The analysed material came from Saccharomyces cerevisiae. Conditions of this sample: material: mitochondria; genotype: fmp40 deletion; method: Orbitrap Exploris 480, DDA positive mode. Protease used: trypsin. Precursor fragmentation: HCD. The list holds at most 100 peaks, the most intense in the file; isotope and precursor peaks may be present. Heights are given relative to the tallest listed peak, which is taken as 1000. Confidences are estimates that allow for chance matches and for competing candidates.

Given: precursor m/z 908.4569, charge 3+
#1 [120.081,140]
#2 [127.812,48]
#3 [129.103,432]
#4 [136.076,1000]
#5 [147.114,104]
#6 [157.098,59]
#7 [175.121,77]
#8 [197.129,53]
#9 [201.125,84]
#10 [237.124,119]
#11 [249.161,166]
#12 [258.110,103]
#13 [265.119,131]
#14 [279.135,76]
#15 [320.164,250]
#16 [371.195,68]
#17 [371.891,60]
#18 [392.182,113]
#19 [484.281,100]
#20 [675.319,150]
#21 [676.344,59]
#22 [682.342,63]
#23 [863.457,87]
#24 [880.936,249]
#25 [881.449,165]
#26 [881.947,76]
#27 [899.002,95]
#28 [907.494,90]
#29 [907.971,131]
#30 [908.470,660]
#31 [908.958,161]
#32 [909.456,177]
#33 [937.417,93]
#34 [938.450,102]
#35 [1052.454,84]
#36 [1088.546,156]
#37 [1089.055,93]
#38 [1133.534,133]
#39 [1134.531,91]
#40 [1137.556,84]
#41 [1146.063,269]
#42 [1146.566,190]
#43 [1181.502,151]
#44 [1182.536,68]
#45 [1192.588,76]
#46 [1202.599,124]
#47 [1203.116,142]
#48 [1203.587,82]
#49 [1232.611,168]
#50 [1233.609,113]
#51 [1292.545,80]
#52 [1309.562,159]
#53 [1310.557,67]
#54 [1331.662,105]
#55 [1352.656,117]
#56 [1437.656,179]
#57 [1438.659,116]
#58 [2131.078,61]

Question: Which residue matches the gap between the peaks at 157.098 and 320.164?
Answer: The interval measures 163.066 and matches tyrosine (Y), residue mass 163.063.

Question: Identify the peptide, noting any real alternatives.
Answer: GVYLDSTLNPLLKQEDFDQEGWR
How sure: confident
Other candidates: none

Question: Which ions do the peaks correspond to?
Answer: 175.121 [y1], 675.319 [y5], 937.417 [y7], 1052.454 [y8], 1181.502 [y9], 1309.562 [y10], 1437.656 [y11], 880.936 [y14++], 1088.546 [y18++], 1146.063 [y19++], 1202.599 [y20++], 157.098 [b2], 320.164 [b3], 1292.545 [y10-NH3], 1137.556 [y19-NH3++], 129.103 [a2], 258.110 [int(QE)], 392.182 [int(YLD)], 120.081 [imm F], 136.076 [imm Y], 1089.055 [y18++ 13C], 1146.566 [y19++ 13C], 1310.557 [y10 13C], 1438.659 [y11 13C]